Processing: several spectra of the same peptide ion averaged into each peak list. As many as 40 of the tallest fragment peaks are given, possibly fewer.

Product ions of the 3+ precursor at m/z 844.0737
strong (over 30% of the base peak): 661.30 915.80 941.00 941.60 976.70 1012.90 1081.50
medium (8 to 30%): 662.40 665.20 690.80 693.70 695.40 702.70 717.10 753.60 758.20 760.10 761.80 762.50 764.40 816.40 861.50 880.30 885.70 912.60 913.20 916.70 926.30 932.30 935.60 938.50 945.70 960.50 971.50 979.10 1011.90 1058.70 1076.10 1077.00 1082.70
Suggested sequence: SYEQAAGFARPGSTM[+15.9949]VTVSMPAGAK 90%
Molecular formula: C108H172N30O36S2 | Explained intensity: 46% | Bonds covered: 10 of 24 | Species: Schizosaccharomyces pombe | Order not shown by the fragments: S1-E3, F8-R10, P11-M15, T17-V18, M20-K25
Assignments: y20(2+) 976.70 | y19(2+) 941.00 | b10 1081.50 | y7 661.30 | y9 861.50 | b10+i 1082.70 | y18(2+) 912.60 | y21(2+) 1011.90 | b18(2+) 935.60 | y10 960.50 | b19(2+) 979.10 | y22(2+) 1076.10 | y7+i 662.40

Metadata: The biological material was derived from Schizosaccharomyces pombe. Fragmentation type: CID. Fragment tolerance: 0.5 m/z.